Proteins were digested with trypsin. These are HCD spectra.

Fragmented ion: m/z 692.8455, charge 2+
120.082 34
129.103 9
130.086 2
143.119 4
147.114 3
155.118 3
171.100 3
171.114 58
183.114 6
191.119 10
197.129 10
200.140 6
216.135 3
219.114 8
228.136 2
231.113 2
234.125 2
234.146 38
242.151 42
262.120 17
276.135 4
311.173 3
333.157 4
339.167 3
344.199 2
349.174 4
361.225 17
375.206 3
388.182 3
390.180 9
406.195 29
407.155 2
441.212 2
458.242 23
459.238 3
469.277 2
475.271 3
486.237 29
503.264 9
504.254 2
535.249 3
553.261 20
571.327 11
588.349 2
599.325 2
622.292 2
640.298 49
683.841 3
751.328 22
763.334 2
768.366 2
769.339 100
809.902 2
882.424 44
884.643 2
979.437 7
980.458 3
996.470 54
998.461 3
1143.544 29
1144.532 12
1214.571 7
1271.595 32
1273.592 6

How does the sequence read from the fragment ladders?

The 2+ precursor at m/z 692.8455 corresponds to a neutral mass of 1383.676 Da.

y series, reading in from the C-terminus, initial value water plus a proton (19.018):
y1 147.114: +128.096 = K
y2 234.146: +87.032 = S
y3 349.174: +115.028 = D
y4 406.195: +57.021 = G
y5 553.261: +147.066 = F
y6 640.298: +87.037 = S
y7 769.339: +129.041 = possibly E
y8 882.424: +113.085 = L/I
y9 996.470: +114.046 = N
y10 1143.544: +147.074 = F
y11 1214.571: +71.027 = A
y12 1271.595: +57.024 = G
From the last y ion up to MH+: 113.09 = L/I

The b-ion series, read from the N-terminus, with a start of 1.007 (one proton):
b2 171.114: +170.107 = possibly A + V, or G + L/I
b3 242.151: +71.037 = A
b5 503.264: +261.113 = possibly F + N

These steps get as far as LGAFNL{129.041}SFGDSK, leaving the gaps open. Any L could be I.

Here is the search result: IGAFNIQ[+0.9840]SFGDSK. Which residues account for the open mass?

Q[+0.9840] accounts for the 129.041 gap (calc. 129.043).
Total: 1383.667 Da calculated, 1383.676 Da from the precursor.

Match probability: 99%
What each peak is: 147.114 is y1 | 234.146 is y2 | 349.174 is y3 | 406.195 is y4 | 553.261 is y5 | 640.298 is y6 | 769.339 is y7 | 882.424 is y8 | 996.470 is y9 | 1143.544 is y10 | 1214.571 is y11 | 1271.595 is y12 | 171.114 is b2 | 242.151 is b3 | 503.264 is b5 | 129.103 is y1-18 | 130.086 is y1-17 | 216.135 is y2-18 | 388.182 is y4-18 | 535.249 is y5-18 | 622.292 is y6-18 | 751.328 is y7-18 | 979.437 is y9-17 | 486.237 is b5-17 | 599.325 is b6-17 | 143.119 is a2 | 475.271 is a5 | 683.841 is parent-18(2+) | 191.119 is AF-28 internal | 200.140 is NI-28 internal | 219.114 is AF internal | 228.136 is NI internal | 234.125 is FN-28 internal | 262.120 is FN internal | 276.135 is GAF internal | 333.157 is AFN internal | 375.206 is FNI internal | 390.180 is GAFN internal | 407.155 is SFGD internal | 120.082 is imm. F